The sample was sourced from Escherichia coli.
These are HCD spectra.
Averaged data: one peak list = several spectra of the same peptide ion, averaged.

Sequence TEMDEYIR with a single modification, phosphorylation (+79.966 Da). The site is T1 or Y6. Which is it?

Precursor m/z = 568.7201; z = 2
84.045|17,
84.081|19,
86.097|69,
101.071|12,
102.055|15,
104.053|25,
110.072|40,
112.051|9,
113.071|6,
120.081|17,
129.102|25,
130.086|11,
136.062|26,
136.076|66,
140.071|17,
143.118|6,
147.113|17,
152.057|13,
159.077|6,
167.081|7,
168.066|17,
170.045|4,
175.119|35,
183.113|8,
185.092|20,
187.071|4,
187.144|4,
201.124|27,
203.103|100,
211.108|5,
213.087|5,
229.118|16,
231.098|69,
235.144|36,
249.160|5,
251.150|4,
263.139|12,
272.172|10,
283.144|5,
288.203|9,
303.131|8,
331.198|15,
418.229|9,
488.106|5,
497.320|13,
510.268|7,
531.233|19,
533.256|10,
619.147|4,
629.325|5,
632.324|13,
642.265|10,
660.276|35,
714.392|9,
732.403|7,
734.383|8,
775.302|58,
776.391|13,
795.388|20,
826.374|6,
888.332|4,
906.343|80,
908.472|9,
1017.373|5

Modified at Y6: TEMDEY(ph)IR. Checked against b2 at 231.098, y5 at 775.302 and y6 at 906.343: Y6 fits, no fit for T1.

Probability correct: 0.99
Peak identities: 175.12 y1; 288.20 y2; 531.23 y3; 660.28 y4; 775.30 y5; 906.34 y6; 231.10 b2; 642.27 y4-H2O; 888.33 y6-H2O; 1017.37 y7-H2O; 213.09 b2-H2O; 203.10 a2; 488.11 DEY(ph) internal; 619.15 MDEY(ph) internal; 84.05 immonium E-H2O; 86.10 immonium L/I; 102.06 immonium E; 104.05 immonium M; 136.08 immonium Y